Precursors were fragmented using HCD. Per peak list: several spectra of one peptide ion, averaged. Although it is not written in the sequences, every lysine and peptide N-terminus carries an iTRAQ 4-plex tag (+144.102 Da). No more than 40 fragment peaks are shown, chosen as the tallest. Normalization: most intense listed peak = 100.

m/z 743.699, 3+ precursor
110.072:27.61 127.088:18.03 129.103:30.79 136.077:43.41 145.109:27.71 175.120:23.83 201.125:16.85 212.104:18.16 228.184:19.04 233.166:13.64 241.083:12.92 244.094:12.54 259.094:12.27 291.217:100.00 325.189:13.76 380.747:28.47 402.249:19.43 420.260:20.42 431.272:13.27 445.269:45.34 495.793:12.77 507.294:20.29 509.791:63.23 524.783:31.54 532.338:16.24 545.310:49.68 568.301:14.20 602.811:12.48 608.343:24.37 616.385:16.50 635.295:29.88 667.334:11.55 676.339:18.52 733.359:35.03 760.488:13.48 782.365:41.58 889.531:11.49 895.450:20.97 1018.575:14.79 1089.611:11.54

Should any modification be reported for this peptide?
Yes, the following: phosphorylation on S12.

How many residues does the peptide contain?
It contains 15 residues.

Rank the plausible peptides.
KLTEEEAFLFNS(ph)NYR - secure

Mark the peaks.
509.79 -> b6++ | 545.31 -> b7++ | 445.27 -> b5++ | 136.08 -> Y immonium | 782.37 -> y6-H3PO4 | 635.30 -> y5-H3PO4 | 380.75 -> b4++ | 145.11 -> tag ion | 175.12 -> y1 | 895.45 -> y7-H3PO4 | 1018.58 -> b6 | 760.49 -> b4 | 241.08 -> int EE-H2O | 259.09 -> int EE | 1089.61 -> b7 | 889.53 -> b5

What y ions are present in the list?
y1.

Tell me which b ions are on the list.
b4, b5, b6 and b7.

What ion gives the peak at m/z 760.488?
The ion b4 accounts for m/z 760.488: the first 4 residues (KLTE), charge 1+.